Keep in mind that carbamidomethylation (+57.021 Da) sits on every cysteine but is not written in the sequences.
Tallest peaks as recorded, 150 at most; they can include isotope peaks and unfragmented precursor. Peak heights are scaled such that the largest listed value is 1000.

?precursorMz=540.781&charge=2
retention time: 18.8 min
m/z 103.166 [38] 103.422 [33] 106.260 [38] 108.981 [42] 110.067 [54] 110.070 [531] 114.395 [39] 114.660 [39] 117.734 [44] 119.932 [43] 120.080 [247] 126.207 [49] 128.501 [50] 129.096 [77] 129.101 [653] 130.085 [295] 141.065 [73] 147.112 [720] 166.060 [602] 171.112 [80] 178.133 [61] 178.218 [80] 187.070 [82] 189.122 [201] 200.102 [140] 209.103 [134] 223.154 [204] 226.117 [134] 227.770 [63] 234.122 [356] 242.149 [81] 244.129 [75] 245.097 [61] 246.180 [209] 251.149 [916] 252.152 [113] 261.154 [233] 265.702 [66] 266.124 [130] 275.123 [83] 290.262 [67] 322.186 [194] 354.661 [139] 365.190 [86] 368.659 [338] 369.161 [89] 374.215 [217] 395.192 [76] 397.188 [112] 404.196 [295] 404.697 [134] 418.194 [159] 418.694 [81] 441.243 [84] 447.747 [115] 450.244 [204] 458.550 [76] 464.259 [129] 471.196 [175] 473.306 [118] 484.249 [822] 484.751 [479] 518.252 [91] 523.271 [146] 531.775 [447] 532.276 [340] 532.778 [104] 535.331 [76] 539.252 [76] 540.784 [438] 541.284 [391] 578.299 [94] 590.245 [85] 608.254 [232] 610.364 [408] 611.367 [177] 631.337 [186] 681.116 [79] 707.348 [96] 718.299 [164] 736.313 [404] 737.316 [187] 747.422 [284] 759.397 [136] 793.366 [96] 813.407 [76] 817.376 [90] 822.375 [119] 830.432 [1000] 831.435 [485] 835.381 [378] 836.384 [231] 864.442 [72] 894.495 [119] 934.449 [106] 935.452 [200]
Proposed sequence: [Acetyl]-GSFHHQVVK (confidence 0.85)
Molecular formula: C49H73N15O13
Cleavages seen: 7 of 8
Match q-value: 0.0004
Organism: Flavobacterium johnsoniae
Measured neutral mass: 1079.547 Da
Order not shown by the fragments: G1-S2
Peak labels: 147.112 is y1; 246.180 is y2; 473.306 is y4; 610.364 is y5; 747.422 is y6; 374.215 is y6^2; 894.495 is y7; 447.747 is y7^2; 187.070 is b2; 471.196 is b4; 608.254 is b5; 736.313 is b6; 368.659 is b6^2; 835.381 is b7; 418.194 is b7^2; 934.449 is b8; 129.101 is y1-H2O; 130.085 is y1-NH3; 590.245 is b5-H2O; 718.299 is b6-H2O; 817.376 is b7-H2O; 531.775 is precursor-H2O^2; 365.190 is internal HQV; 464.259 is internal HQVV; 110.070 is H immonium; 120.080 is F immonium; 369.161 is b6^2 M+1; 418.694 is b7^2 M+1; 532.276 is precursor-H2O^2 M+1; 532.778 is precursor-H2O^2 M+2; 611.367 is y5 M+1; 737.316 is b6 M+1; 836.384 is b7 M+1

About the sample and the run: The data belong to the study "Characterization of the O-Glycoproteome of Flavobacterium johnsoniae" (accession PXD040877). The specimen is from Flavobacterium johnsoniae UW101. Sample conditions: strain: UW101; material: soluble fraction; extract: SDS-PAGE gel bands, trypsin digest. The sample was digested using trypsin. Spectra were acquired on Orbitrap Fusion Lumos.